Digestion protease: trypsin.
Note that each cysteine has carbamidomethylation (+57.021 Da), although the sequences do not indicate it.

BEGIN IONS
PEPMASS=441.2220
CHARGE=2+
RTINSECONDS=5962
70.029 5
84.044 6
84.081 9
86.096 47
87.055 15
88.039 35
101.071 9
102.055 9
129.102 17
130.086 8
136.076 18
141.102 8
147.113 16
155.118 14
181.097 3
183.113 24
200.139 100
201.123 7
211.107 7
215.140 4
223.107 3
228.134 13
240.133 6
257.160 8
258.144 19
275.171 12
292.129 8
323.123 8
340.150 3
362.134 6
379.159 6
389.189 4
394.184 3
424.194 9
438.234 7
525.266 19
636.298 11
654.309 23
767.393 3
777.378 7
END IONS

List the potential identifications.
NLESYQK - high

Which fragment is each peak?
147.11 y(1) | 275.17 y(2) | 438.23 y(3) | 525.27 y(4) | 654.31 y(5) | 767.39 y(6) | 228.13 b(2) | 129.10 y(1)-H2O | 130.09 y(1)-NH3 | 257.16 y(2)-H2O | 258.14 y(2)-NH3 | 636.30 y(5)-H2O | 211.11 b(2)-NH3 | 340.15 b(3)-NH3 | 87.06 a(1) | 200.14 a(2) | 292.13 int(YQ) | 379.16 int(SYQ) | 84.04 Imm-E-H2O | 84.08 Imm-K-NH3 | 86.10 Imm-L/I | 101.07 Imm-Q | 102.06 Imm-E | 136.08 Imm-Y

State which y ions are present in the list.
y1, y2, y3, y4, y5 and y6.

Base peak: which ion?
The peak at m/z 200.139 is assigned to a(2), which represents the first 2 residues (NL), charge 1+, minus CO.